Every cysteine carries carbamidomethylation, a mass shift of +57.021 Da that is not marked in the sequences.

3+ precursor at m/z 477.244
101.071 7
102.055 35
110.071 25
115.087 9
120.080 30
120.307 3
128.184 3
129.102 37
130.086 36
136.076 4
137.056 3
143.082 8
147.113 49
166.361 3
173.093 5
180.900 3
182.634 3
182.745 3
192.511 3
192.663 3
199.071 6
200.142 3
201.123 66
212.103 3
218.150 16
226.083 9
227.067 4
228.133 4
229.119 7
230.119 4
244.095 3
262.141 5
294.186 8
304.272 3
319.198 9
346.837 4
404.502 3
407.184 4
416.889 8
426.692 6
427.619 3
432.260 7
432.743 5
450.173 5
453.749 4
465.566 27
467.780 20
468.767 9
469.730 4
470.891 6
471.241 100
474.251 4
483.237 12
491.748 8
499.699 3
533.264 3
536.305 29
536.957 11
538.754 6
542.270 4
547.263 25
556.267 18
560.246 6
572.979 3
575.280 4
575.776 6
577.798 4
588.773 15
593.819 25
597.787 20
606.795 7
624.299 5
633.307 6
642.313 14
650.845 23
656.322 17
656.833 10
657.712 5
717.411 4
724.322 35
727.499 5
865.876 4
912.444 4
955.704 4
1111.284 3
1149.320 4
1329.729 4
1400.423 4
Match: ENDHARFLQTAK (firm)
PTMs: none | Molecular formula: C61H96N20O20 | Share of listed intensity explained: 65% | Cleavages seen: 8 of 11 | Protein: E3 ubiquitin-protein ligase Midline-1 (MID1, O15344) | Residues the ladder does not order: R6-Q9
Explained peaks: y1 (147.113); y2 (218.150); y3 (319.198); y7(2+) (432.260); y8(2+) (467.780); y9(2+) (536.305); y10(2+) (593.819); y11(2+) (650.845); b2 (244.095); b9(2+) (556.267); b10(2+) (606.795); b11(2+) (642.313); y1-H2O (129.102); y1-NH3 (130.086); y2-H2O (200.142); y2-NH3 (201.123); b2-H2O (226.083); b2-NH3 (227.067); b7-H2O(2+) (426.692); b8-H2O(2+) (483.237); b9-H2O(2+) (547.263); b10-H2O(2+) (597.787); b11-H2O(2+) (633.307); a1 (102.055); precursor-H2O(3+) (471.241); TA internal (173.093); imm Q (101.071); imm H (110.071); imm F (120.080)

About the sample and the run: Species of origin: Homo sapiens. The proteins had been digested by trypsin. Fragmentation mode: HCD.